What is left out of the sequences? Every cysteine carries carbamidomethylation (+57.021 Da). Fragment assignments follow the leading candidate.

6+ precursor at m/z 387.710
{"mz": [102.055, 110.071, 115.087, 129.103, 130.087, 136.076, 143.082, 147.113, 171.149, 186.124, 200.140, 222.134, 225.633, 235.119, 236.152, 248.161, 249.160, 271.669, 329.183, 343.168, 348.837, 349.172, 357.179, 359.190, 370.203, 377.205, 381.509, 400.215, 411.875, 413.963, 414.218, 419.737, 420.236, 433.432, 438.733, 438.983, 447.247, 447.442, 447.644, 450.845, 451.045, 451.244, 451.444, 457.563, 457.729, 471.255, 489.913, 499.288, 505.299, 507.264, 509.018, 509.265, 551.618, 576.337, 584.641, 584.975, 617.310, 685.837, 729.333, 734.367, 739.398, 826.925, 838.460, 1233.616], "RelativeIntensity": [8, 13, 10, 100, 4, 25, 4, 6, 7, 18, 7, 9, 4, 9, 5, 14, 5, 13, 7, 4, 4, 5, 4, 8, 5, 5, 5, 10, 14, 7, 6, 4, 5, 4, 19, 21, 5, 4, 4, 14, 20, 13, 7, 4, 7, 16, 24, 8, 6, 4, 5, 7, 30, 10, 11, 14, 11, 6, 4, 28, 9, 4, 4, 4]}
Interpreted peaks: 147.113 y1+ +K, 248.161 y2+ +T, 377.205 y3+ +E, 505.299 y4+ +K, 576.337 y5+ +A, 739.398 y6+ +Y, 370.203 y6++, 838.460 y7+ +V, 419.737 y7++, 1233.616 y10+ +HEE, 617.310 y10++, 411.875 y10+++, 685.837 y11++ +H, 457.563 y11+++, 734.367 y12++ +P, 489.913 y12+++, 826.925 y14++ +GK, 551.618 y14+++, 584.641 y15+++ +V, 143.082 b2+ +AA, 400.215 b4+ +KE, 471.255 b5+ +A, 129.103 y1-H2O+, 130.087 y1-NH3+, 359.190 y3-H2O+, 115.087 a2+, 186.124 internal GK, 200.140 internal AK, 235.119 internal PH, 329.183 internal AKE, 420.236 internal GKPH, 729.333 internal PHHEEV, 102.055 immonium E, 110.071 immonium H, 136.076 immonium Y, 584.975 y15+++ 13C
Ranking:
1. AAKEAVVGKPHHEEVYAKETK (99%)
Mods: none
Monoisotopic mass: 2320.2175 Da
Bonds covered: 15 of 20
Neutral mass: 2320.216 Da

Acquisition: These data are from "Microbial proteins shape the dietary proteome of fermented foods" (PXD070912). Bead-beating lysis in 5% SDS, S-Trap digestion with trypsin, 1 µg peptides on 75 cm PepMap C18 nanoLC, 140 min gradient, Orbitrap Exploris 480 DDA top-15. Experimental condition: material: tempeh; extract: SDS lysate, S-Trap tryptic peptides. Protein cleavage by trypsin. Instrument used: Orbitrap Exploris 480. Fragmentation used: HCD.